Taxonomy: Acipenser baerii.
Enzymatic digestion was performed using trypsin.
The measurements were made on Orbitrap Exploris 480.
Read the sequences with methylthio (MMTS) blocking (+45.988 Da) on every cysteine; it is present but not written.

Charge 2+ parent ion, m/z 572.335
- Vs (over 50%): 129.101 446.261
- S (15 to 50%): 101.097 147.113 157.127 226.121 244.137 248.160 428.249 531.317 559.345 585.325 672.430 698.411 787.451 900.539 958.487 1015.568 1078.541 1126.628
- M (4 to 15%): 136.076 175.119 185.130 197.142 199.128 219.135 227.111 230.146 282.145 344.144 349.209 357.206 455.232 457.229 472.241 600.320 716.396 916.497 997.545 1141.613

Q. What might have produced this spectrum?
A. KDIDILPTTK (very strong, 99%)

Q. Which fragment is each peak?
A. y(1)-H2O at 129.101 | y(1) at 147.113 | b(2)-H2O at 226.121 | y(2) at 248.160 | internal DID at 344.144 | y(3) at 349.209 | y(4)-H2O at 428.249 | y(4) at 446.261 | internal DIDI at 457.229 | b(4) at 472.241 | y(5) at 559.345 | b(5) at 585.325 | y(6) at 672.430 | b(6) at 698.411 | y(7) at 787.451 | y(8) at 900.539 | y(9) at 1015.568

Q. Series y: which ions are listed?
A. y1, y2, y3, y4, y5, y6, y7, y8 and y9.

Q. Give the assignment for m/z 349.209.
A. The peak at m/z 349.209 comes from y(3), that is, the last 3 residues (TTK), charge 1+.

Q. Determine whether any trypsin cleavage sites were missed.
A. 1 missed: after K1.

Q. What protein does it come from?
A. Vitellogenin (EOD39_13742, A0A662YPA3, Acipenser ruthenus), residues 1321 to 1330; number of other genes with the same peptide: 2.